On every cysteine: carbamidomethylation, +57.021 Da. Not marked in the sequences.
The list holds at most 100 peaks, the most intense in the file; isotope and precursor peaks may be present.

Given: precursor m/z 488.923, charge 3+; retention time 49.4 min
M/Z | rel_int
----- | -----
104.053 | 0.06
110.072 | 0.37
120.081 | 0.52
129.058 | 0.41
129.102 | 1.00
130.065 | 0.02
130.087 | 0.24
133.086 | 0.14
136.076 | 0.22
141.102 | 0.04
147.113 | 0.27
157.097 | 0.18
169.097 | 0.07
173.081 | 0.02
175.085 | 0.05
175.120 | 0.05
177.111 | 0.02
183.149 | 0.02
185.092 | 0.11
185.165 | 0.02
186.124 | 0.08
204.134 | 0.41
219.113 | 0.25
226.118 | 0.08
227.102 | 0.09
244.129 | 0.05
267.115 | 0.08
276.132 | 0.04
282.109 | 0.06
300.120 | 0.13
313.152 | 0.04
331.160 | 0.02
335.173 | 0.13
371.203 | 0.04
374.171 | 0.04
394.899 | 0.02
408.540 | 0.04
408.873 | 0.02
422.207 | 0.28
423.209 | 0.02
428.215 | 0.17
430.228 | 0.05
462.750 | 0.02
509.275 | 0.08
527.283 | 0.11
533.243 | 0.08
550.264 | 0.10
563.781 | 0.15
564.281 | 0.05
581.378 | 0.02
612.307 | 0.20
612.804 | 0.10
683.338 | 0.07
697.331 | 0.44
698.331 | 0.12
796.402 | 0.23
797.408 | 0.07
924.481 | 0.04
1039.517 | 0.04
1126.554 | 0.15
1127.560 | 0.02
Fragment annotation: y1 +K at 147.113, y2 +G at 204.134, y3 +M at 335.173, y4 +S at 422.207, y5 +Q at 550.264, y6 +F at 697.331, y7 +V at 796.402, y8^2+ +K at 462.750, y9 +D at 1039.517, y10 +S at 1126.554, y10^2+ at 563.781, y11^2+ +P at 612.307, y11^3+ at 408.540, y1-18 at 129.102, y1-17 at 130.087, y2-18 at 186.124, y5-17 at 533.243, int PS-28 at 157.097, int PS at 185.092, int DK at 244.129, int FQ at 276.132, int PSD-18 at 282.109, int PSD at 300.120, int SDK-18 at 313.152, int SDK at 331.160, int PSDK at 428.215, int SDKV at 430.228, int PSDKV at 527.283, immonium M at 104.053, immonium F at 120.081, y11^3+ isotope at 408.873, y4 isotope at 423.209, y10^2+ isotope at 564.281, y11^2+ isotope at 612.804, y6 isotope at 698.331, y7 isotope at 797.408, y10 isotope at 1127.560
Likeliest peptide: GAIPSDKVFQSMGK
Est. probability: 0.99
Mods: none | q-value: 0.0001 | Observed mass: 1463.747 Da | Stretches of unproven order: G1-I3

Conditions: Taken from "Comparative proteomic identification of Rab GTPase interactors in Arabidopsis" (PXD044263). The biological source of the sample is Arabidopsis thaliana. Conditions of this sample: strain: Col-0; material: roots; treatment: naphthyl acetic acid; dose: 5 µM; time: 3 days after treatment (17 days growth); medium: 0.3x Murashige and Skoog, 1% sucrose, liquid; extract: anti-GFP co-immunoprecipitation of crosslinked microsomes. The digest was prepared with trypsin. These spectra were measured on Q Exactive.